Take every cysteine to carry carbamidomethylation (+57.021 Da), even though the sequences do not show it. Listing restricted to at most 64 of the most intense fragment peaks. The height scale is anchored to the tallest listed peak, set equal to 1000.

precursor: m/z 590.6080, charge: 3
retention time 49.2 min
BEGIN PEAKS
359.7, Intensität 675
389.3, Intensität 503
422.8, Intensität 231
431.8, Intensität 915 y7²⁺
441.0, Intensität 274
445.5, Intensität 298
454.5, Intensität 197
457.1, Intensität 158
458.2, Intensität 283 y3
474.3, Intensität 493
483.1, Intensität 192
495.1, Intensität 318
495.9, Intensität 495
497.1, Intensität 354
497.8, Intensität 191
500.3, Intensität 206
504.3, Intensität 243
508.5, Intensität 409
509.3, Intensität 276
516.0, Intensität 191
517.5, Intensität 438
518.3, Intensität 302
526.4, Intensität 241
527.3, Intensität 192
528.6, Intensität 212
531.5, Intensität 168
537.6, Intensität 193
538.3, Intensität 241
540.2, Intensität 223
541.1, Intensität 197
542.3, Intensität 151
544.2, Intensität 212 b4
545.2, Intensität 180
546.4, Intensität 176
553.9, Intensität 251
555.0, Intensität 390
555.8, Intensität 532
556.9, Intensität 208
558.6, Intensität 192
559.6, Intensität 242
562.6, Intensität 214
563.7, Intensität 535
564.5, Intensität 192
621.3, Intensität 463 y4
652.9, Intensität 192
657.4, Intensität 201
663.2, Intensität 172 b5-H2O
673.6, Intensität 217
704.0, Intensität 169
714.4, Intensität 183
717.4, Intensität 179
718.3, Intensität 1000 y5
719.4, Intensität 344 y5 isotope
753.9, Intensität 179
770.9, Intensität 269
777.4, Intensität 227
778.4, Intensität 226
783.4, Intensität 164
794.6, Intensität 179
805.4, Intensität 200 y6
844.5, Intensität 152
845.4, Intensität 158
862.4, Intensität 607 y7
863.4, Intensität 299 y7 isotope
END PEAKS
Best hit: ENYHHNIGSPYCLR(+10)
Est. probability: 0.99
Chemical formula: C70[13C]6H110N20[15N]4O23S
Source protein: WD repeat-containing protein 11 (WDR11, Q9BZH6)
Organism: Homo sapiens
Observed mass: 1768.802 Da
Order not fixed by the main ion series: E1-H4, H5-I7, C12-R14

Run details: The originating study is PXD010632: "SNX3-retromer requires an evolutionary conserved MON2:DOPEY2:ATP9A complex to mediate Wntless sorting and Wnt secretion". The material is from Homo sapiens. The sample: strain: RPE-1; material: cell lysate; extract: GFP nanotrap immunoprecipitation; silac channels: GFP (light), GFP-SNX3 (medium), GFP-SNX12 (heavy). The peptides come from proteins digested with trypsin. The instrument was LTQ Orbitrap Velos, and the fragmentation method was CID. Expect fragment mass errors of up to 0.5 m/z.